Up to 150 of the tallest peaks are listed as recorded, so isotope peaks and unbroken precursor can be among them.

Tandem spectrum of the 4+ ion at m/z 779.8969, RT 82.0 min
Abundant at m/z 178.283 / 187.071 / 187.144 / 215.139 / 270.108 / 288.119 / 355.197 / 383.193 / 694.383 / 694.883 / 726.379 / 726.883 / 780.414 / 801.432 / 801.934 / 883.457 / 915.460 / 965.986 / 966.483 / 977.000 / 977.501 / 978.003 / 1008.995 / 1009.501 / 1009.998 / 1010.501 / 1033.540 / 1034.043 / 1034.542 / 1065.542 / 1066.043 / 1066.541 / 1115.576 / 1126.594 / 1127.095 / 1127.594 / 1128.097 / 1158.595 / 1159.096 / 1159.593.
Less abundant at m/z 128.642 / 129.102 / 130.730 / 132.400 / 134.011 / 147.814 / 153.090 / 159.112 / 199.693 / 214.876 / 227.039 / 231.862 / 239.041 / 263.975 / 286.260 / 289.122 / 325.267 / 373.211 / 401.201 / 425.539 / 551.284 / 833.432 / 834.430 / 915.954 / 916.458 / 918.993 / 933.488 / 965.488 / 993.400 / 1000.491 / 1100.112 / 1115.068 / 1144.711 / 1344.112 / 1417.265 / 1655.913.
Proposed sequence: GETLADTISVISTYVDAIVM[+15.9949]RHPQEGAAR [90%]
Mods: oxidation on M20
Formula: C133H218N38O46S
Calculated mass: 3115.5608 Da
Precursor error: -0.7 ppm
Explained intensity: 74%
Backbone bonds with an ion: 11 of 28
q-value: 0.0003
Protein: Aspartate carbamoyltransferase catalytic subunit (pyrB, P0A788)
Measured neutral mass: 3115.558 Da
Annotation: b2 (187.07); internal TL-CO (187.14); internal TL (215.14); b3-H2O (270.11); b3 (288.12); b3 13C (289.12); b4-H2O (383.19); b4 (401.20); y13-CH4SO 2+ (694.38); y13-CH4SO 2+ 13C (694.88); y13 2+ (726.38); y13 2+ 13C (726.88); y15-CH4SO 2+ (801.43); y15-CH4SO 2+ 13C (801.93); y15 2+ (833.43); y17-CH4SO 2+ (933.49); y17 2+ (965.49); y17 2+ 13C (965.99); y17 2+ 13C2 (966.48); y18-CH4SO 2+ (977.00); y27 3+ (977.50); y18-NH3 2+ (1000.49); y18 2+ (1009.00); y18 2+ 13C (1009.50); y18 2+ 13C2 (1010.00); y18 2+ 13C3 (1010.50); y19-CH4SO 2+ (1033.54); y19-CH4SO 2+ 13C (1034.04); y19-CH4SO 2+ 13C2 (1034.54); y19 2+ (1065.54); y19 2+ 13C (1066.04); y19 2+ 13C2 (1066.54); y20 2+ (1115.07); y20 2+ 13C (1115.58); b21 2+ (1126.59); b21 2+ 13C (1127.10); b21 2+ 13C2 (1127.59); b21 2+ 13C3 (1128.10); y21 2+ (1158.60); y21 2+ 13C (1159.10); y21 2+ 13C2 (1159.59)

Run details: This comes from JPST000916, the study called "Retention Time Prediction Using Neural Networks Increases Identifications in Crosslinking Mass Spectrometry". The sample was taken from Escherichia coli. The sample: material: Fanconi anaemia monoubiquitin ligase complex; extract: SCX fractionation; fraction: SCX 25 to 28. Proteins were cut into peptides with trypsin. Instrument: Q Exactive.